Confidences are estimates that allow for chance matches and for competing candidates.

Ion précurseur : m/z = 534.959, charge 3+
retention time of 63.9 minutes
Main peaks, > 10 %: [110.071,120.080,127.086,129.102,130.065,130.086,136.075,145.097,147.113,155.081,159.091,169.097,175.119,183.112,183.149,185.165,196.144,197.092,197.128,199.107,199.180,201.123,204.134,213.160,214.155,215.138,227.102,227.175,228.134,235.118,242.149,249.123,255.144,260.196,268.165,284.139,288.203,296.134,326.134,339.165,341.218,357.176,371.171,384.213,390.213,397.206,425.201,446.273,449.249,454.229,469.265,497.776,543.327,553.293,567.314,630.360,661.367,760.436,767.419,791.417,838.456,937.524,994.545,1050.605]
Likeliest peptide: [+42.0106]-GPEVQLVAHSPWLK
Assignment confidence: 99%
Matched intensity: 61%
Bond coverage: 12 of 13
Neutral mass: 1601.855 Da
Peaks accounted for: y1 = 147.11, y2 = 260.20, y3 = 446.27, y4 = 543.33, y5 = 630.36, y6 = 767.42, y6^2 = 384.21, y7 = 838.46, y8 = 937.52, y8^2 = 469.27, y9 = 1050.61, b2 = 197.09, b3 = 326.13, b4 = 425.20, y1-18 = 129.10, y1-17 = 130.09, a2 = 169.10, a4 = 397.21, internal-LV-28 = 185.17, internal-PE-28 = 199.11, internal-LV = 213.16, internal-QL-28 = 214.16, internal-PE = 227.10, internal-VQ = 228.13, internal-QL = 242.15, internal-PW = 284.14, internal-AHS = 296.13, internal-EVQ-18 = 339.17, internal-VQL = 341.22, internal-EVQ = 357.18, internal-SPW = 371.17, internal-PEVQ = 454.23, internal-PEVQL = 567.31, H immonium = 110.07, W immonium = 159.09

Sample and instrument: Sampled organism(s): Homo sapiens. Sample details: clinical group: histologically normal; time: adult; material: ovary; extract: SDS-PAGE gel protein fractionation; method: gel fractionation, LTQ Orbitrap Elite; fraction: 11. Digestion: trypsin. Fragment ions were generated by HCD.